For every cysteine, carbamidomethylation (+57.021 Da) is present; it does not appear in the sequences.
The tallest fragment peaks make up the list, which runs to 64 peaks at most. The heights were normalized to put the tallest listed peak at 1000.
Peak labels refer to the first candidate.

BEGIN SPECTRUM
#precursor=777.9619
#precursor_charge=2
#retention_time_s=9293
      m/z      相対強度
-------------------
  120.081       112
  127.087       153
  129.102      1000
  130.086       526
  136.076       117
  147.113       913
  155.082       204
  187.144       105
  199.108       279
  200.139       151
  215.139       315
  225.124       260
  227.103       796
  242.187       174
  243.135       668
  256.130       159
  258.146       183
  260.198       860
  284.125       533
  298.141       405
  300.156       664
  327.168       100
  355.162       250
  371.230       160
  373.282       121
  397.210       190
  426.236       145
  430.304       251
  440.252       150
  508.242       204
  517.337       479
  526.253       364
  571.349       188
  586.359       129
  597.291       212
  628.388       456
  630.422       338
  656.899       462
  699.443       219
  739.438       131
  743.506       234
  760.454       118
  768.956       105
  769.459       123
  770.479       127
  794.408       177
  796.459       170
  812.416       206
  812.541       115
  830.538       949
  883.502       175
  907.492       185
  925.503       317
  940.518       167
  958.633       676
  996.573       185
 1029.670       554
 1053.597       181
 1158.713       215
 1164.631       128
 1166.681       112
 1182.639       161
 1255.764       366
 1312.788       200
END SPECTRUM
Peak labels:
147.113	y1
260.198	y2
373.282	y3
430.304	y4
517.337	y5
630.422	y6
743.506	y7
830.538	y8
958.633	y9
1029.670	y10
1158.713	y11
1255.764	y12
628.388	y12++
1312.788	y13
656.899	y13++
243.135	b2
300.156	b3
397.210	b4
526.253	b5
597.291	b6
812.416	b8
925.503	b9
1182.639	b12
129.102	y1-H2O
130.086	y1-NH3
242.187	y2-H2O
571.349	y11-NH3++
225.124	b2-H2O
508.242	b5-H2O
794.408	b8-H2O
907.492	b9-H2O
1164.631	b12-H2O
215.139	a2
768.956	p-H2O++
127.087	internal-GP-CO
155.082	internal-GP
199.108	internal-PE-CO
200.139	internal-AK
227.103	internal-PE
258.146	internal-LSG
284.125	internal-GPE
298.141	internal-PEA
355.162	internal-GPEA
371.230	internal-LLSG
426.236	internal-PEAK
769.459	p-H2O++ 13C
Peptide: (fo)-TLGPEAKSLLSGLLK, 90%
Explained intensity: 87%
Cleavages seen: 13 of 14
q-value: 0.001
Organism: Homo sapiens
Measured neutral mass: 1553.909 Da
Residues whose order the peaks leave open: T1-L2

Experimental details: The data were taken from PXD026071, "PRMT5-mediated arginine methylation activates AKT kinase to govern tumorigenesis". The sample material stems from Homo sapiens. The sample: strain: HEK293T; material: cells; genotype: HA-AKT1 overexpression; time: 48 h post transfection; extract: HA immunoprecipitation, AKT1 gel band. The proteins were cleaved with trypsin. Instrument: Orbitrap Fusion Lumos (fragmentation by HCD).